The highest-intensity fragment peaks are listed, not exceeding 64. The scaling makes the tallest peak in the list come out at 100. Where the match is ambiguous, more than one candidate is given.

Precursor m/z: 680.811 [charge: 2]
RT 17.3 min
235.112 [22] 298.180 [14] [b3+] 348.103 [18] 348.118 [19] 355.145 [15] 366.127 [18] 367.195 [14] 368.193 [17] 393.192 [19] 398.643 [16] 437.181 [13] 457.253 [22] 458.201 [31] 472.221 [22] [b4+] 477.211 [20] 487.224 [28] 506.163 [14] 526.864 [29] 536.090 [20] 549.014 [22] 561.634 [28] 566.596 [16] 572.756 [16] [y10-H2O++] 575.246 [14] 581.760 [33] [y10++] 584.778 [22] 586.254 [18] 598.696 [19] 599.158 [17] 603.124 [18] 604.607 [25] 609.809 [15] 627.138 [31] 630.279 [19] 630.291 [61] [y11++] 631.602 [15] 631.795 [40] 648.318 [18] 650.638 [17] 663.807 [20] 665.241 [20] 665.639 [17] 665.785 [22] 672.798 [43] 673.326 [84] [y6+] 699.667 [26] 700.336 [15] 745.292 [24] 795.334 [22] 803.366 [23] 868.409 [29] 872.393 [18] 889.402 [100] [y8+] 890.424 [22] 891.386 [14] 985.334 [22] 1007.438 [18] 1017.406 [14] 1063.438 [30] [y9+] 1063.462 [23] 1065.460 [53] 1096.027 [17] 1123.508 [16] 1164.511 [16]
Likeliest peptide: TPVC[Propionamide]SEDQGPTR
Match confidence: high
Molecular formula: C54H89N17O22S | Calculated monoisotopic mass: 1359.6089 Da | Share of listed intensity explained: 23% | Bonds covered: 5 of 11 | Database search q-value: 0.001 | From protein: TBC1 domain family member 2B (TBC1D2B, Q9UPU7) | Protein positions: 551-562 | Order taken from the database: S5-E6, D7-R12

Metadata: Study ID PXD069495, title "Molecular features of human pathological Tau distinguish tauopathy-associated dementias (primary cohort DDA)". Sample species: Homo sapiens. Pathological Tau was isolated from post-mortem brains of people with different tauopathies (Alzheimer disease, familial AD, chronic traumatic encephalopathy, corticobasal degeneration, Pick's disease, progressive supranuclear palsy, dementia with Lewy bodies) and healthy controls to map disease-specific post-translational modifications. This subset holds data-dependent acquisition runs of sarkosyl-insoluble Tau fractions from Alzheimer disease and chronic traumatic encephalopathy cases. Experimental condition: material: cerebral cortex; clinical group: Alzheimer disease; extract: sarkosyl-insoluble fraction. The proteins were cleaved with trypsin. Instrument = timsTOF Pro.